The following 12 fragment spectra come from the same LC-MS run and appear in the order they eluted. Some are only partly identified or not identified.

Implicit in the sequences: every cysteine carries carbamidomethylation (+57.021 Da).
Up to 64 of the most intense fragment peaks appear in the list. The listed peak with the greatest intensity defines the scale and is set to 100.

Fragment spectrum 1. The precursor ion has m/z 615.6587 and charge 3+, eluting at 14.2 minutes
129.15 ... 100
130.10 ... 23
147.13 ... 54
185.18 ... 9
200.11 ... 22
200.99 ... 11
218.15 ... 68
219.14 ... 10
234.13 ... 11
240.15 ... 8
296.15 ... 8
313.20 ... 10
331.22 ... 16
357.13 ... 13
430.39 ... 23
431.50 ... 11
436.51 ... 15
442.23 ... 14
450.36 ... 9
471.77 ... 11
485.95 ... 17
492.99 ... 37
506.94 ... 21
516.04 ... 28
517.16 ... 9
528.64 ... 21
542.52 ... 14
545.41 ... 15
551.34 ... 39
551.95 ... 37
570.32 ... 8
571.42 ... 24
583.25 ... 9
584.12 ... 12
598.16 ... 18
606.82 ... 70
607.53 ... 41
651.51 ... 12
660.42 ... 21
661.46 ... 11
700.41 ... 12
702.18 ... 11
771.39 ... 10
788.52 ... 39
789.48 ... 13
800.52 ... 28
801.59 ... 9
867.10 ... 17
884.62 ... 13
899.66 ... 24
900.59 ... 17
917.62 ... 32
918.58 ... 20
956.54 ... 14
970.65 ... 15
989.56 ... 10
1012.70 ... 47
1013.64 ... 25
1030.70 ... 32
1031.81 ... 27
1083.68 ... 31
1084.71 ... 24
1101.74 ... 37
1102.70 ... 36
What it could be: no confident match

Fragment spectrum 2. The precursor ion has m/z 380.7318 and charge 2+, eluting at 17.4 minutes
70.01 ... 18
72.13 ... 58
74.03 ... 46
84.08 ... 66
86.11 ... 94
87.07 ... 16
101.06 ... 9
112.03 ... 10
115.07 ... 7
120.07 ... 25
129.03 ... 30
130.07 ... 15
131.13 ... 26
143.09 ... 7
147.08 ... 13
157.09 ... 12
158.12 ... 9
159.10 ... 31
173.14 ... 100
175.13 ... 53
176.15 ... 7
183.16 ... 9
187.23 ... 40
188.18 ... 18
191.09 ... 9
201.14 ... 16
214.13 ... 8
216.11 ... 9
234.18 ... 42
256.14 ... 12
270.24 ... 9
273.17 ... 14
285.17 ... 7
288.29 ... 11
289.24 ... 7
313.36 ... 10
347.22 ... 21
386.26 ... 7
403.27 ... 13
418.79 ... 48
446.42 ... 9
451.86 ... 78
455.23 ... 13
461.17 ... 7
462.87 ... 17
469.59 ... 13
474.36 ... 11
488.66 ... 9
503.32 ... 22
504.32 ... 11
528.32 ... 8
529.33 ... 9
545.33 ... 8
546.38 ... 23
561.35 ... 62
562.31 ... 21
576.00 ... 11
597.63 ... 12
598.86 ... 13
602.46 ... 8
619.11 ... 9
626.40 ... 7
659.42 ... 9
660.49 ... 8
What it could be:
- TGVGVISK: almost certain
Protein's organism: Toxoplasma gondii
Order not fixed by the main ion series: none
Annotation: imm(L/I) 86.11 | imm(V) 72.13 | a1 74.03 | y2 234.18 | b2 159.10 | y1-H2O 129.03 | a2 131.13 | y5 503.32 | y3 347.22 | y1 147.08 | y2-H2O 216.11 | y7 659.42 | y4 446.42 | y6 602.46 | a5 386.26

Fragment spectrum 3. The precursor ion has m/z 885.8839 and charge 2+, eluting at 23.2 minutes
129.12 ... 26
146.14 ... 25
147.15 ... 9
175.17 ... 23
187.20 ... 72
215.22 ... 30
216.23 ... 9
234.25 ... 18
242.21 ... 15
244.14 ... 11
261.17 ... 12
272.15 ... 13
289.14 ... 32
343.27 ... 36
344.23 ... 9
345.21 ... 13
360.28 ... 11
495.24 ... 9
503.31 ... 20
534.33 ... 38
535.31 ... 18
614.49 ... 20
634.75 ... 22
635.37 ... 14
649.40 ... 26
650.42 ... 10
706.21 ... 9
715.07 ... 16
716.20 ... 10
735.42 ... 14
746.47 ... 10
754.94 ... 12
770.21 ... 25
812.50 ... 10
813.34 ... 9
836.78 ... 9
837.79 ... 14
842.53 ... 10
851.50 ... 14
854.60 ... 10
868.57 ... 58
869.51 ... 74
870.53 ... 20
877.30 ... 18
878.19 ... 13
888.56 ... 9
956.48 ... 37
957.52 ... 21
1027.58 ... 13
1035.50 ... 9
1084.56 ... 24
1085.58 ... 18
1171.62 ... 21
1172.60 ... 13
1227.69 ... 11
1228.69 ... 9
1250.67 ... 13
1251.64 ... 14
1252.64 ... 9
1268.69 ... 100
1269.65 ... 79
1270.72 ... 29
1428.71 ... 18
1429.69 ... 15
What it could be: unassigned

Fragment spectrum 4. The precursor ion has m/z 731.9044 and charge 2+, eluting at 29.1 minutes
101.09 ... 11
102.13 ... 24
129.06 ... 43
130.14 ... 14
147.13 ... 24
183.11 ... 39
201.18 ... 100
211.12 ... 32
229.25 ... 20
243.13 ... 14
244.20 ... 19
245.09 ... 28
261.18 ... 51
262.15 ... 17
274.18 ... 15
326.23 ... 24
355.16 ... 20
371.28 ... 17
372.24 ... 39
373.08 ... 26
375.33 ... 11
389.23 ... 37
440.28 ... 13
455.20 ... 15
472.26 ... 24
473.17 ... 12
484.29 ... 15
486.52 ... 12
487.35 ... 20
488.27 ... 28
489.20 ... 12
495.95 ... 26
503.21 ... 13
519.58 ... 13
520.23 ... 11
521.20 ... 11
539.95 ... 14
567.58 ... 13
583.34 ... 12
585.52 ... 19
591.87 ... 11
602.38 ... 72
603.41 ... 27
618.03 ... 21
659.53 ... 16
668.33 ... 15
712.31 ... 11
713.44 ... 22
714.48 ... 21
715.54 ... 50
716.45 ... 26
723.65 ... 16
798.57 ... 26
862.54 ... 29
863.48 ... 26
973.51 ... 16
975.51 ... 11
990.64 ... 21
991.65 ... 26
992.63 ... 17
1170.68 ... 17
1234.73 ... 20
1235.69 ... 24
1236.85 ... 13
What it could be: no reliable match

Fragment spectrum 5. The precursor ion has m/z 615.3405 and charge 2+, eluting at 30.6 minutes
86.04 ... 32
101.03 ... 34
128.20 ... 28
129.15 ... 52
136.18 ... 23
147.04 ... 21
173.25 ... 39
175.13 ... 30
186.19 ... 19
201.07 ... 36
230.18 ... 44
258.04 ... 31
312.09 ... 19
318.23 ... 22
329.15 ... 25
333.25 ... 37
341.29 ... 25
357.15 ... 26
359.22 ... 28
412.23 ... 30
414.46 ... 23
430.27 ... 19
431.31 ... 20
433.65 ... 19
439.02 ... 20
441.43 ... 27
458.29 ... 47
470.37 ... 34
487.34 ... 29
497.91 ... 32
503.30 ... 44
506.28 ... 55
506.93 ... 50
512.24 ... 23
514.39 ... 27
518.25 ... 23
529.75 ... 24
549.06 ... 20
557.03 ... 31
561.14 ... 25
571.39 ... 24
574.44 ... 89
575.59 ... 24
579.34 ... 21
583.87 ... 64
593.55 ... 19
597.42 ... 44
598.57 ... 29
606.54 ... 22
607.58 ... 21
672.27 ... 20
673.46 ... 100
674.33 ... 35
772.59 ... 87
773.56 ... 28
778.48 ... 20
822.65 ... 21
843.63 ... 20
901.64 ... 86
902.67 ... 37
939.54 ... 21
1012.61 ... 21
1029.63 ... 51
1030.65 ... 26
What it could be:
- VTQEVVAAVGEK: almost certain
Protein's organism: Toxoplasma gondii
Order not fixed by the main ion series: V1-T2, A8-V9, G10-E11
Annotation: y7 673.46 | y6 574.44 | y8 772.59 | y9 901.64 | y1-H2O 129.15 | y10 1029.63 | b4 458.29 | y5 503.30 | a2 173.25 | y9 isotope 902.67 | y3 333.25 | b2 201.07 | y7 isotope 674.33 | y8 isotope 773.56 | b4-NH3 441.43 | y10 isotope 1030.65 | b3 329.15 | y6 isotope 575.59 | p-H2O 2+ 606.54 | y1 147.04 | y10-NH3 1012.61 | a4 430.27 | b3-NH3 312.09

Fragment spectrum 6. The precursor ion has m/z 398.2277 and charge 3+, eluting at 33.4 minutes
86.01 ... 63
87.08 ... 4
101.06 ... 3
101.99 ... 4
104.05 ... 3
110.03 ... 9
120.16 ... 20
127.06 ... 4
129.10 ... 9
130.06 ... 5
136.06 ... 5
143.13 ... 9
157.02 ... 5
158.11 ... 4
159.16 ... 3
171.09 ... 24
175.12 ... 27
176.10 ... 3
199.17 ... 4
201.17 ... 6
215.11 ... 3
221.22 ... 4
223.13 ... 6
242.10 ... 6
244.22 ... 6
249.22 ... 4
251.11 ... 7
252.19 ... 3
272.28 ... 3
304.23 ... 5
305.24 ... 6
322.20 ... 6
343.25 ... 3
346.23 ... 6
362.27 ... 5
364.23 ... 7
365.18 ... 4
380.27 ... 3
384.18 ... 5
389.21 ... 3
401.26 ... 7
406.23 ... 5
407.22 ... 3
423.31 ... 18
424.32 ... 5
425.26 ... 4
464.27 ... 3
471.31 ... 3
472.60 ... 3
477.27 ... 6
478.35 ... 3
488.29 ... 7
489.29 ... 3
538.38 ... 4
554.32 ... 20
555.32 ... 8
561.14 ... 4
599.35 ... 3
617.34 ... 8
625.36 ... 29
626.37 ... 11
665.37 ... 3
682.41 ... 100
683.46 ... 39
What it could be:
- HILLVESPER: almost certain
Protein's organism: Toxoplasma gondii
Order not fixed by the main ion series: H1-I2
Annotation: imm(L/I) 86.01 | y1 175.12 | imm(H) 110.03 | y5 617.34 | b3 364.23 | b2 251.11 | y4 488.29 | y3 401.26 | b3-H2O 346.23 | b4 477.27 | a2 223.13 | y2 304.23

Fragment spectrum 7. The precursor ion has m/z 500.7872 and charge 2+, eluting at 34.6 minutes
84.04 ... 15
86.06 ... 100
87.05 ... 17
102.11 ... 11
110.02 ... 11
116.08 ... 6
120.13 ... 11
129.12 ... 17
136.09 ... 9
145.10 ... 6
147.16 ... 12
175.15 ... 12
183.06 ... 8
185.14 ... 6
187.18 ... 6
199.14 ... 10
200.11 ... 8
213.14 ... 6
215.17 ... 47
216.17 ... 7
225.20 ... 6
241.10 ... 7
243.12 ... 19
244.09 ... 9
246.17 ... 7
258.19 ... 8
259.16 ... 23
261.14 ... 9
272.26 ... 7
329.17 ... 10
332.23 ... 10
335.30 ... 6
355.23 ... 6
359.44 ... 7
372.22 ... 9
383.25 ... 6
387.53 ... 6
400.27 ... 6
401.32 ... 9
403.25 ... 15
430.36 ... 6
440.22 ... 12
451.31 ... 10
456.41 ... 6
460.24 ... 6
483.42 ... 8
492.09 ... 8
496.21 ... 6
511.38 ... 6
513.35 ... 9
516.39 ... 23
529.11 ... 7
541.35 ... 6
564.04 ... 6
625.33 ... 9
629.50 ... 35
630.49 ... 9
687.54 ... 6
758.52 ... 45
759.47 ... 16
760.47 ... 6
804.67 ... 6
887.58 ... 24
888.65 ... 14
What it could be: not identified

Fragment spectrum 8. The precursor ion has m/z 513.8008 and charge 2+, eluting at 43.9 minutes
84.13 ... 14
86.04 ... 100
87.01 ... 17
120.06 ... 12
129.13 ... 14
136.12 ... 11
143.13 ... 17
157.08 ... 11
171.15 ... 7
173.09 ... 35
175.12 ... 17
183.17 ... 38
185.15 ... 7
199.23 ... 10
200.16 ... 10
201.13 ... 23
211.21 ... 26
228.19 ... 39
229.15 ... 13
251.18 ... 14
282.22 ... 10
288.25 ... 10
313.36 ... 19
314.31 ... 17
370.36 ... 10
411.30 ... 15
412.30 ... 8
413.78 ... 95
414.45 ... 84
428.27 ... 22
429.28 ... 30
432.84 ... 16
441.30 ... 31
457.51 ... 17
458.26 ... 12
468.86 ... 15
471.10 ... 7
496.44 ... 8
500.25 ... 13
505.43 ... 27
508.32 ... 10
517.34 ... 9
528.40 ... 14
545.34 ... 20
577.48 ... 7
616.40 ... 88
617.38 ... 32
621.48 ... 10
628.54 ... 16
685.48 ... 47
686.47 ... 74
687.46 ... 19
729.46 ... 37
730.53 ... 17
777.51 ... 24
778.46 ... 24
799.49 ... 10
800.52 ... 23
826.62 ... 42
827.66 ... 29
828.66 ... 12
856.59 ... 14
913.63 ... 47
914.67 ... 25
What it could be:
- LSPLAQELR: almost certain
Protein's organism: Bos taurus
Order not fixed by the main ion series: Q6-E7
Annotation: y7 2+ 413.78 | y5 616.40 | y8 913.63 | y7 826.62 | b2-H2O 183.17 | y6 729.46 | a2 173.09 | y5 isotope 617.38 | y8 isotope 914.67 | b2 201.13 | y4 545.34 | y8 2+ 457.51 | y6 isotope 730.53 | y1 175.12 | b4 411.30 | y1-H2O 157.08 | y2 288.25

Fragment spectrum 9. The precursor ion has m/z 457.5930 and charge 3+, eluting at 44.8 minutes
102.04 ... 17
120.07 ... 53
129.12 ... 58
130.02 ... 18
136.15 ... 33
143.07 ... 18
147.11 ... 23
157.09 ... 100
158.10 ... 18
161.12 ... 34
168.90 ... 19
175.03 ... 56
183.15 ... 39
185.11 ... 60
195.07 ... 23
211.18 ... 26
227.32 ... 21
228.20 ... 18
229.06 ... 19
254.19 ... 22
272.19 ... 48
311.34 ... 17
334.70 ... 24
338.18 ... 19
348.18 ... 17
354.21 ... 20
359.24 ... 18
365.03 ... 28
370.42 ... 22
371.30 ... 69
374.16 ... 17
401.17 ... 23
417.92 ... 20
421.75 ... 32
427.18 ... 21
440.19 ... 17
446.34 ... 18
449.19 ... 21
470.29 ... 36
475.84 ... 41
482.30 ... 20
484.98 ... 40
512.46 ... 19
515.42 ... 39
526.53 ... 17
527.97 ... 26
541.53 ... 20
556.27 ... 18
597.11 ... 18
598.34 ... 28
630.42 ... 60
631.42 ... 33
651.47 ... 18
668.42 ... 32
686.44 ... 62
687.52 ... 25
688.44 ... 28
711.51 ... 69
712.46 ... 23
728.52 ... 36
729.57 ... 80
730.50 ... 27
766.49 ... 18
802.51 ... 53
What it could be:
- EQLVATVSSPALR: almost certain
Protein's organism: Toxoplasma gondii
Order not fixed by the main ion series: E1-V4, S8-P10, A11-L12
Annotation: y1-H2O 157.09 | y7 729.57 | b3 or b7 2+ 371.30 | y6 630.42 | y1 175.03 | b4 470.29 | y7 isotope 730.50 | b5 541.53 | b3-NH3 354.21 | y3 359.24 | a1 102.04

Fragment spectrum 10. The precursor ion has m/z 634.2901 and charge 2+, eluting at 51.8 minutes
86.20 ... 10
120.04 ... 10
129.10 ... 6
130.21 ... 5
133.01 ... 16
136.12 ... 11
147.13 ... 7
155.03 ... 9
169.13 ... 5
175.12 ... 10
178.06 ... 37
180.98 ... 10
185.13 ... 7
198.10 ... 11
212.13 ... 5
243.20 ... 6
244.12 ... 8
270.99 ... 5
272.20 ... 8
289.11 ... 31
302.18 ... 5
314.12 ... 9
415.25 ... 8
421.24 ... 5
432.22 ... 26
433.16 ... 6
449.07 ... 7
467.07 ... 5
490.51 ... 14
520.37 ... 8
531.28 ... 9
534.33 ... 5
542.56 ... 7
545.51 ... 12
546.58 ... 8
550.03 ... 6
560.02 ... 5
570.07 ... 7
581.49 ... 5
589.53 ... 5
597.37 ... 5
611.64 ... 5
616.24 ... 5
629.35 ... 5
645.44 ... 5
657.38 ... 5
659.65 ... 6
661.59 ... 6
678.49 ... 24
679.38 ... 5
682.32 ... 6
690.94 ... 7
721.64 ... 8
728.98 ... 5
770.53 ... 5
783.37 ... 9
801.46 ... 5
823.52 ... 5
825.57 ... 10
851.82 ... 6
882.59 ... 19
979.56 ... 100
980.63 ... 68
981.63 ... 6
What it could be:
- CQPGFFVPCR: almost certain
Protein's organism: Toxoplasma gondii
Order not fixed by the main ion series: C1-Q2, P8-C9
Annotation: y8 979.56 | y8 isotope 980.63 | b2 289.11 | y3 432.22 | y5 678.49 | y7 882.59 | a1 133.01 | y8 2+ 490.51 | imm(F) 120.04 | y1 175.12 | y6 825.57 | y4 531.28 | a4 or y3-NH3 415.25 | b2-NH3 272.20 | y3 isotope 433.16 | y5 isotope 679.38

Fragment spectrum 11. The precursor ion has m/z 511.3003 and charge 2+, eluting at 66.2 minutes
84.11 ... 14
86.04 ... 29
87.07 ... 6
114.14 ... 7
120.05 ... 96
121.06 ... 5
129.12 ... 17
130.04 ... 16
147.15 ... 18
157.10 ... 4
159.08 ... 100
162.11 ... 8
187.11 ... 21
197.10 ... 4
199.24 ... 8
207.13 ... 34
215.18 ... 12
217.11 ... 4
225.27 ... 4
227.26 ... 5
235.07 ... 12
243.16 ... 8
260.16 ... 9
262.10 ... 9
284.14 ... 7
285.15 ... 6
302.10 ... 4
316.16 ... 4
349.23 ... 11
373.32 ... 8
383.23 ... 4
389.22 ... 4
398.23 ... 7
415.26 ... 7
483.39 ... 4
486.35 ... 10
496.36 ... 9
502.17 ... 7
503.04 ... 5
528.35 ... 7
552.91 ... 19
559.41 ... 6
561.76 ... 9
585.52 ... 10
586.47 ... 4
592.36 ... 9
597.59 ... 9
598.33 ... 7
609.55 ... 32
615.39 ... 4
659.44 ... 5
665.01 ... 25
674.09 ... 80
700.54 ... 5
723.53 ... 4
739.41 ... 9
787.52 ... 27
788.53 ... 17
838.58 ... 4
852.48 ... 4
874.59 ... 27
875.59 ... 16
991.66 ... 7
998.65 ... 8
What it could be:
- FSSDVLLLK: almost certain
Protein's organism: Toxoplasma gondii
Order not fixed by the main ion series: none
Annotation: a2 207.13 | imm(L/I) 86.04 | y7 787.52 | y8 874.59 | y1 147.15 | y7 isotope 788.53 | y1-H2O 129.12 | b2 235.07 | y5 585.52 | y4 486.35 | y2 260.16 | y2-NH3 243.16 | y3 373.32 | y6 700.54 | b2-H2O 217.11 | y5 isotope 586.47

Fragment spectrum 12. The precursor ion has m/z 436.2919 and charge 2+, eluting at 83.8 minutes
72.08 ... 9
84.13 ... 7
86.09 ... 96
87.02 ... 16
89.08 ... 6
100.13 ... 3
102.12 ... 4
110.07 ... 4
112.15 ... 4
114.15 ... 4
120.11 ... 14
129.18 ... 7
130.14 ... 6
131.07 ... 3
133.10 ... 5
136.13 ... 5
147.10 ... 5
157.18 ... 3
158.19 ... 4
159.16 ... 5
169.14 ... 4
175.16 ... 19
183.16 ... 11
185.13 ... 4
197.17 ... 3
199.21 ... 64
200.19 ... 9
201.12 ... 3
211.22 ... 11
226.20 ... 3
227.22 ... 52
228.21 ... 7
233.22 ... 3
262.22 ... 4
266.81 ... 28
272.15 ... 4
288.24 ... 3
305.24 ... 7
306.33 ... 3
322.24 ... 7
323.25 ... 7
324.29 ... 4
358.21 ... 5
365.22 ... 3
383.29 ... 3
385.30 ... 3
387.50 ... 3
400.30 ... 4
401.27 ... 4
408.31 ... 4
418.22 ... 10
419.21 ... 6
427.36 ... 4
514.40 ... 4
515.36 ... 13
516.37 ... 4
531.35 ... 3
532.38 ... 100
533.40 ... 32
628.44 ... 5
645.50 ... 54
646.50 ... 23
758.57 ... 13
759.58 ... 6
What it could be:
- LLLPLFR: more likely than not
Annotation: y4 532.38 | a2 199.21 | y5 645.50 | b2 227.22 | y4 isotope 533.40 | y4 2+ 266.81 | y5 isotope 646.50 | y1 175.16 | imm(F) 120.11 | y6 758.57 | y4-NH3 515.36 | y3-NH3 418.22 | y2-NH3 305.24 | y6 isotope 759.58 | y5-NH3 628.44 | y4-NH3 isotope 516.37 | y1-NH3 158.19 | y4-H2O 514.40 | y1-H2O 157.18

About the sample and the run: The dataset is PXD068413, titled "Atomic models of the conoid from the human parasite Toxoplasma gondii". Taxon: Toxoplasma gondii. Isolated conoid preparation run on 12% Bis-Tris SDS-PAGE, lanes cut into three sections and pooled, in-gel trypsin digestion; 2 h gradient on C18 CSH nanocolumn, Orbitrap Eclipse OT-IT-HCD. Proteolysis: trypsin. Spectrometer: Orbitrap Eclipse. Fragment m/z values are accurate only to about 0.5.